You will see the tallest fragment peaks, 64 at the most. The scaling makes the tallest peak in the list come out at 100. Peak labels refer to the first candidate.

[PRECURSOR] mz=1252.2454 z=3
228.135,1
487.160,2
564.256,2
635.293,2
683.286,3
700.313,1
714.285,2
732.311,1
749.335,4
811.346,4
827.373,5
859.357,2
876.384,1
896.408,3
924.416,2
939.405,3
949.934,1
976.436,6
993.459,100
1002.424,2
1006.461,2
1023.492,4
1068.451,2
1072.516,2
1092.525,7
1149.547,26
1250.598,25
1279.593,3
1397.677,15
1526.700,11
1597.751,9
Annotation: {"y4": 564.256, "y5": 635.293, "y6": 749.335, "y7": 896.408, "y8": 993.459, "y9": 1092.525, "y10": 1149.547, "y11": 1250.598, "y12": 1397.677, "y13": 1526.700, "y14": 1597.751, "b2": 228.135, "b7": 827.373, "b8": 924.416, "b9": 1023.492, "y6-NH3": 732.311, "y8-NH3": 976.436, "b9-NH3": 1006.461, "int(PNDC(cam))": 487.160, "int(PNDC(cam)PV)": 683.286}
Possible identities:
* LNIPNDC(cam)PVQQEQTNFQMAEFTGVPFNATC(cam)QR 99%
PTMs: carbamidomethylation on C7 and carbamidomethylation on C30
Chemical formula: C160H244N46O53S3
Matched intensity: 91%
Observed mass: 3753.714 Da
Order taken from the database: L1-N2, I3-C7, Q10-M18, T29-R32

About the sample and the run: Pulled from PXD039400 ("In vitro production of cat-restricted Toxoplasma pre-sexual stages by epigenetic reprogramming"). Species listed for the study: Homo sapiens and Toxoplasma gondii RH. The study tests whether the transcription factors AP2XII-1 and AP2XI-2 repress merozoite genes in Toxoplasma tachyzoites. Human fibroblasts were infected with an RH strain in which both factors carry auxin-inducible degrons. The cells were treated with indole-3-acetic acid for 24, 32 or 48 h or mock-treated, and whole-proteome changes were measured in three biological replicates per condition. Experimental condition: strain: RH AP2XII-1 mAID / AP2XI-2 mAID; material: infected human foreskin fibroblast cells; genotype: AP2XII-1 and AP2XI-2 conditional double knockdown (auxin-inducible degron); treatment: indole-3-acetic acid (AP2 depletion); time: 48 h; medium: DMEM with 10% fetal bovine serum. Protease for the digest: trypsin. Acquired on Q Exactive HF.